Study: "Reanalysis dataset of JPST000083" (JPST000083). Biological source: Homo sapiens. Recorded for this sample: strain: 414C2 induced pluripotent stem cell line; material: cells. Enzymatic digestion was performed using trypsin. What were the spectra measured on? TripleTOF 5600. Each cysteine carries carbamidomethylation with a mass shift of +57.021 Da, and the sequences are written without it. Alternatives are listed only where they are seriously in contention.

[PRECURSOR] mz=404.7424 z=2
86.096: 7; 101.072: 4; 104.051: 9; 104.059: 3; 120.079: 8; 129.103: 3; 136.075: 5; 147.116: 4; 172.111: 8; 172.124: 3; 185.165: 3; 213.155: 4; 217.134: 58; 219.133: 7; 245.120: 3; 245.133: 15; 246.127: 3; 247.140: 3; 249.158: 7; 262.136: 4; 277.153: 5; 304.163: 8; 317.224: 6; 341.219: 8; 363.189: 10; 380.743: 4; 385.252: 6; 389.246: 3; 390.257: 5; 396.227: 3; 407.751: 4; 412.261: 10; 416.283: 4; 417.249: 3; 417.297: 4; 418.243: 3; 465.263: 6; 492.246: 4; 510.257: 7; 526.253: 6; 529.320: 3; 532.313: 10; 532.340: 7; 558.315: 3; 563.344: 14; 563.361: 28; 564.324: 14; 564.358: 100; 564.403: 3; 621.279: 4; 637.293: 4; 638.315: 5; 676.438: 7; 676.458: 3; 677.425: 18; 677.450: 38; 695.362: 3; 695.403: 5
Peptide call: MIFVGIK as its M+1 isotope, speculative, 35%; or IMAKAFK, speculative, 30%; or other, speculative, 35%
Precursor neutral mass: 807.470 Da (M+1 peak)
Peak assignments under the best match:
86.096: imm L/I
104.051: imm M
120.079: imm F
129.103: y1-H2O
147.116: y1
217.134: a2
245.133: b2
317.224: y3
416.283: y4
417.249: internal IFVG
563.361: y5
676.438: y6